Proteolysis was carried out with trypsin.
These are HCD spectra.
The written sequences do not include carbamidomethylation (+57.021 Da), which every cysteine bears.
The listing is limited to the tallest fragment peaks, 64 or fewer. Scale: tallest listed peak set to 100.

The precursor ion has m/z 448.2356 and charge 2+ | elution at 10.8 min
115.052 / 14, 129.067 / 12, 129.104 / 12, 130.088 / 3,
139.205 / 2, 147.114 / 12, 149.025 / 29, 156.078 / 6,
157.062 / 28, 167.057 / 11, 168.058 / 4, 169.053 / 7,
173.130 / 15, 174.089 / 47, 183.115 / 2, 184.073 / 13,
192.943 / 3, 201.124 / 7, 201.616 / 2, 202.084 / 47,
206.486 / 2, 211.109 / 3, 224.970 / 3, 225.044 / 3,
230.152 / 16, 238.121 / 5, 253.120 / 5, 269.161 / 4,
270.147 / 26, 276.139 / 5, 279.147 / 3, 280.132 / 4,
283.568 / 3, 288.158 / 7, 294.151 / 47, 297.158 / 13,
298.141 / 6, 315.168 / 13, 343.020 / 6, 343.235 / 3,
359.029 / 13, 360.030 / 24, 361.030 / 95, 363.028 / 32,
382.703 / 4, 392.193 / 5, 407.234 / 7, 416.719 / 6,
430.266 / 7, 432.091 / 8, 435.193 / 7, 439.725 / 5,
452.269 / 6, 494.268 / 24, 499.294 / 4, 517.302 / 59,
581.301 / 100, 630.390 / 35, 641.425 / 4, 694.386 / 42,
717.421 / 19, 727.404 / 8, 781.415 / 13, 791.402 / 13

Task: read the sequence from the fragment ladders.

Precursor m/z = 448.2356, charge = 2+, neutral mass = 894.457 Da.

In the y series, reading runs from the C-terminus and begins at water plus a proton (19.018):
y1 147.114: +128.096 = K
y2 294.151: +147.037 = M(+15.99)
y3 407.234: +113.083 = L/I
y4 494.268: +87.034 = S
y5 581.301: +87.033 = S
y6 694.386: +113.085 = L/I
y7 781.415: +87.029 = S
From the last y ion to the whole peptide (MH+): 114.05 = N

b ions read from the N-terminal end; the starting point is a proton (1.007):
b2 202.084: +201.077 = tentatively N + S, order unknown
b3 315.168: +113.084 = L/I

The spectrum matches NSLSSIM[Oxidation]K, whose calculated mass is 894.448 Da. The ladders do not distinguish L from I.

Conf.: very strong, 99%
Fragment ions:
mz,ion
129.104,y1-H2O
130.088,y1-NH3
147.114,y1
174.089,a2
184.073,b2-H2O
202.084,b2
230.152,y2-CH4SO
270.147,SLS-H2O internal
276.139,y2-H2O
288.158,SLS internal
294.151,y2
297.158,b3-H2O
298.141,b3-NH3
315.168,b3
343.235,y3-CH4SO
382.703,y7-NH3^2+
407.234,y3
430.266,y4-CH4SO
435.193,SSIM[Oxidation] internal
439.725,p-NH3^2+
494.268,y4
517.302,y5-CH4SO
581.301,y5
630.390,y6-CH4SO
694.386,y6
717.421,y7-CH4SO
781.415,y7